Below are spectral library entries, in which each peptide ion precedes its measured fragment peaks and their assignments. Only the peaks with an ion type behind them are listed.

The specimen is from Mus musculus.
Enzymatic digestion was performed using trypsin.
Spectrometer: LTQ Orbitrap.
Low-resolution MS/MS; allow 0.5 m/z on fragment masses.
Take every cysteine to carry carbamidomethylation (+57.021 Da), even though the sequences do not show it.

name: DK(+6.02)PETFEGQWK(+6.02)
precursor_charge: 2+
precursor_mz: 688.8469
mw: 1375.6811
masses: [232.28, 250.20, 524.42, 564.29, 631.58, 636.23, 653.34, 679.76, 724.28, 800.55, 853.40, 901.41, 1030.65, 1038.60, 1127.57, 1128.65, 1224.63]
heights: [16, 3, 8, 30, 85, 9, 9, 100, 15, 7, 5, 12, 4, 3, 94, 10, 5]
annotation: ["b(2)-H2O", "b(2)", "y(4)", "y(9)++", "y(10)++", "y(5)-NH3", "y(5)", "parent-H2O++", "b(6)", "y(6)", "b(7)", "y(7)", "y(8)", "b(9)", "y(9)", "y(9) iso1", "b(10)"]
P(correct): 0.99

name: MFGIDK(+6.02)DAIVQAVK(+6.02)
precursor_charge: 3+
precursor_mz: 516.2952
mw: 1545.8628
masses: [251.07, 279.09, 451.38, 499.46, 548.73, 550.34, 551.41, 606.57, 634.96, 663.42, 708.35, 884.44, 885.46, 997.51]
heights: [10, 8, 5, 5, 3, 18, 2, 2, 100, 5, 30, 5, 1, 2]
annotation: ["a(2)", "b(2)", "y(4)", "b(9)++", "b(10)++", "y(5)", "y(5) iso1", "y(11)++", "y(12)++", "y(6)", "y(13)++", "b(8)", "b(8) iso1", "b(9)"]
P(correct): 0.99

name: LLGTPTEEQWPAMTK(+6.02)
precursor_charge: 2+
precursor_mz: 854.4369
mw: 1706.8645
masses: [357.30, 385.36, 553.47, 662.30, 694.39, 712.74, 721.45, 732.39, 739.45, 741.24, 798.01, 823.49, 845.52, 867.52, 951.45, 996.45, 1125.62, 1137.55, 1155.47, 1226.71, 1323.61, 1436.69, 1454.59, 1481.66, 1537.76]
heights: [2, 9, 36, 53, 6, 9, 3, 31, 11, 14, 4, 5, 39, 6, 9, 11, 4, 34, 11, 3, 100, 4, 4, 8, 3]
annotation: ["a(4)", "y(3) or b(4)", "y(5)", "y(11)++", "b(7)-H2O", "y(12)++ or b(7)", "y(6)-H2O", "y(13)-H2O++", "y(6)", "y(13)++", "y(14)++", "b(8)-H2O", "parent-H2O++", "y(7)", "b(9)-H2O", "y(8)", "y(9)", "b(10)-H2O", "b(10)", "y(10)", "y(11)", "b(13)-H2O", "b(13)", "y(13)", "b(14)-H2O"]
P(correct): 0.99

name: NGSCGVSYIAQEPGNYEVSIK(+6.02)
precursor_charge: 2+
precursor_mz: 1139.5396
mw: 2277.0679
masses: [452.25, 557.24, 581.28, 744.32, 807.32, 858.34, 915.28, 920.28, 938.29, 939.31, 991.35, 992.33, 994.36, 1009.36, 1012.37, 1013.41, 1053.93, 1082.44, 1119.40, 1123.50, 1124.59, 1248.33, 1249.30, 1250.34, 1251.63, 1252.56, 1266.40, 1267.43, 1269.68, 1270.65, 1340.52, 1453.66, 1454.79, 1534.53, 1616.71, 1617.83, 1697.60, 1703.64, 1704.79, 1826.60]
heights: [2, 3, 4, 5, 3, 3, 3, 14, 12, 3, 4, 7, 3, 7, 100, 17, 3, 3, 6, 14, 3, 13, 13, 3, 3, 11, 34, 10, 12, 3, 54, 20, 4, 3, 9, 2, 4, 22, 5, 3]
annotation: ["y(4)", "b(6)-H2O", "y(5)", "y(6)", "b(8)-H2O", "y(7)", "y(8)", "b(9)-H2O", "b(9)", "b(9) iso1", "b(10)-H2O", "b(10)-NH3", "y(9)-H2O", "b(10)", "y(9)", "y(9) iso1", "y(19)++", "y(20)++", "b(11)-H2O", "y(10)-H2O", "y(10)-H2O iso1", "b(12)-H2O", "b(12)-NH3", "b(12)-NH3 iso1", "y(11)-H2O", "y(11)-NH3", "b(12)", "b(12) iso1", "y(11)", "y(11) iso1", "y(12)", "y(13)", "y(13) iso1", "b(15)", "y(14)", "y(14) iso1", "b(16)", "y(15)", "y(15) iso1", "b(17)"]
P(correct): 0.99

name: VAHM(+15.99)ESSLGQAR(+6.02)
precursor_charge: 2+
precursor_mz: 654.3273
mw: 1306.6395
masses: [252.29, 308.18, 437.28, 455.18, 550.43, 569.27, 584.33, 604.82, 637.39, 645.60, 671.36, 724.47, 725.47, 758.37, 853.49, 854.50, 871.33, 1000.45, 1001.60, 1056.45, 1127.39]
heights: [3, 7, 18, 4, 3, 100, 5, 12, 13, 30, 3, 14, 2, 3, 26, 5, 7, 26, 6, 3, 3]
annotation: ["y(2)", "b(3)", "y(4)", "b(4)", "y(5)", "y(10)++", "b(5)", "y(11)++", "y(6)", "parent-H2O++", "b(6)", "y(7)", "y(7) iso1", "b(7)", "y(8)", "y(8) iso1", "b(8)", "y(9)", "y(9) iso1", "b(10)", "b(11)"]
P(correct): 0.99

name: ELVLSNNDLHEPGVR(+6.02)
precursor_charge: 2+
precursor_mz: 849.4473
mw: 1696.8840
masses: [342.17, 416.37, 434.34, 435.39, 545.38, 563.39, 564.42, 578.91, 622.53, 678.84, 700.55, 701.50, 728.67, 813.52, 814.57, 840.39, 928.58, 929.48, 981.36, 1042.53, 1043.66, 1117.50, 1118.53, 1119.64, 1135.57, 1136.59, 1139.54, 1156.58, 1157.57, 1225.55, 1226.58, 1236.59, 1243.52, 1246.60, 1264.52, 1265.56, 1356.66, 1517.78, 1518.79]
heights: [3, 4, 100, 9, 6, 30, 6, 4, 23, 28, 26, 5, 26, 28, 7, 94, 7, 3, 3, 8, 3, 6, 9, 2, 21, 7, 3, 15, 7, 3, 3, 3, 38, 28, 62, 33, 10, 7, 4]
annotation: ["b(3)", "y(4)-H2O", "y(4)", "y(4) iso1", "y(5)-H2O", "y(5)", "y(5) iso1", "y(10)++", "y(11)++", "y(12)++", "y(6)", "y(6) iso1", "y(13)++", "y(7)", "y(7) iso1", "parent-H2O++", "y(8)", "y(8) iso1", "b(9)-NH3", "y(9)", "y(9) iso1", "b(10)-H2O", "b(10)-NH3", "b(10)-NH3 iso1", "b(10)", "b(10) iso1", "y(10)-NH3", "y(10)", "y(10) iso1", "y(11)-H2O", "y(11)-NH3", "a(11)", "y(11)", "b(11)-H2O", "b(11)", "b(11) iso1", "y(12)", "b(14)", "b(14) iso1"]
P(correct): 0.99